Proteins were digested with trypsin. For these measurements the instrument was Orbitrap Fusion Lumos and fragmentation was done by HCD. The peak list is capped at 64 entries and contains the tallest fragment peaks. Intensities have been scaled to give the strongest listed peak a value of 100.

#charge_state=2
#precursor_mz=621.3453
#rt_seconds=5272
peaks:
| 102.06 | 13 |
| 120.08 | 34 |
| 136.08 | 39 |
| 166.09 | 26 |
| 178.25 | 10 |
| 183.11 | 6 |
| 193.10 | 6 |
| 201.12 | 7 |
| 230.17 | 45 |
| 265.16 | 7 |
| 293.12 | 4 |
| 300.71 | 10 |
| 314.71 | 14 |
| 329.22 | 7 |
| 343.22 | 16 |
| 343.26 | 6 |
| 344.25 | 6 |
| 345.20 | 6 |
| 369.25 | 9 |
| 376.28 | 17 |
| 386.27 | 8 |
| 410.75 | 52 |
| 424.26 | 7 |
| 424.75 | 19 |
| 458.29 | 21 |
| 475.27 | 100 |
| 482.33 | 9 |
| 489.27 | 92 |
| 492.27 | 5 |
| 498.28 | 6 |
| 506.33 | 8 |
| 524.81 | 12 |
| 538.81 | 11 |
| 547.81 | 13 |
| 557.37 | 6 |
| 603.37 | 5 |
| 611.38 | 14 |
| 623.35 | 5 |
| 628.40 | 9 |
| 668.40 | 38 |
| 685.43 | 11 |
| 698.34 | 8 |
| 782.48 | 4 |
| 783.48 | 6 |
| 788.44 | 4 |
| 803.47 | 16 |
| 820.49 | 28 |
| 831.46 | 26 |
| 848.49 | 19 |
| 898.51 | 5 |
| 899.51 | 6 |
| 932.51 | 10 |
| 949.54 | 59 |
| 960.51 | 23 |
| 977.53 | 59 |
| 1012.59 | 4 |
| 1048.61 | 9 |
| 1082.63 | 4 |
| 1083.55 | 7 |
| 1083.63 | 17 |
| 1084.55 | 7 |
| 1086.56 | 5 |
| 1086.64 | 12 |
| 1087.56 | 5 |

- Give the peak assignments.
  102.06 [immonium E]; 120.08 [immonium F]; 136.08 [immonium Y]; 166.09 [y1]; 230.17 [whole tag]; 265.16 [y2]; 293.12 [int. YE]; 343.22 [b4(2+)]; 386.27 [b1]; 424.75 [b5(2+)]; 482.33 [b2-17]; 489.27 [b6(2+)]; 538.81 [b7(2+)]; 611.38 [b3-17]; 628.40 [b3]; 668.40 [b4-17]; 685.43 [b4]; 820.49 [a5]; 831.46 [b5-17]; 848.49 [b5]; 949.54 [a6]; 960.51 [b6-17]; 977.53 [b6]

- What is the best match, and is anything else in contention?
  {"(+229.16)-RLEGYEVF": "99%"}